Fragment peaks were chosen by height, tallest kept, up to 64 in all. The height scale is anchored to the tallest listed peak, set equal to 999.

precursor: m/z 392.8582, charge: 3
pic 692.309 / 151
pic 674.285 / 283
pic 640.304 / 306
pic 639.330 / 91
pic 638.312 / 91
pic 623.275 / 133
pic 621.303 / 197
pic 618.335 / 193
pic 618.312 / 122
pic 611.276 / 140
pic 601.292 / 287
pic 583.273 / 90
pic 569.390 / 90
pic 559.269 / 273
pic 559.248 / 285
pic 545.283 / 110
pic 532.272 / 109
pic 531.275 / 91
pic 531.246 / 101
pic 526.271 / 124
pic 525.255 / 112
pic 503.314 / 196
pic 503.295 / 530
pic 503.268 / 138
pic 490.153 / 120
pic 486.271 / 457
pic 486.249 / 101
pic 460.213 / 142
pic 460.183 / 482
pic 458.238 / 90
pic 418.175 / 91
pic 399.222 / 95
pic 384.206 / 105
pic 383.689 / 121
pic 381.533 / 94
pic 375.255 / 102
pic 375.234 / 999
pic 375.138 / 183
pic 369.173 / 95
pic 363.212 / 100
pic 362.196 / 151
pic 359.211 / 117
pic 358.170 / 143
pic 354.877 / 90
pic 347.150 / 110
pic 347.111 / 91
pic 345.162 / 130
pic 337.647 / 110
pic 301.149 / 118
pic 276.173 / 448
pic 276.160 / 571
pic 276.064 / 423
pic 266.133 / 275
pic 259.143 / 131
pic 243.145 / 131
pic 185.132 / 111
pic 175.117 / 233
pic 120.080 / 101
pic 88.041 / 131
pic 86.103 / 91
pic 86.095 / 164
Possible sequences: {"LAC[Carbamidomethyl]DVDQVTR": "99%"}
Mods: carbamidomethylation on C3
Chemical formula: C47H81N15O18S
Theoretical neutral mass: 1175.5605 Da
Precursor mass error: -6.5 ppm
Bonds covered: 7 of 9
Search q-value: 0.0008
Protein: DNA-dependent protein kinase catalytic subunit (PRKDC, P78527)
Residues: 972-981
Measured neutral mass: 1175.553 Da
Residues whose order the peaks leave open: L1-A2, V8-T9
Fragment assignments: 175.12: y1, 375.23: y3, 503.30: y4, 618.31: y5, 185.13: b2, 345.16: b3, 460.18: b4, 559.25: b5, 674.29: b6, 259.14: y2-NH3, 486.27: y4-NH3, 243.15: y4-H2O²⁺, 601.29: y5-NH3, 301.15: y5-NH3²⁺, 86.10: Imm-L/I

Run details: Species: Homo sapiens. Sample conditions: strain: TIG-120; material: dermal fibroblast cells. Digestion protease: trypsin. Spectra were acquired on TripleTOF 5600.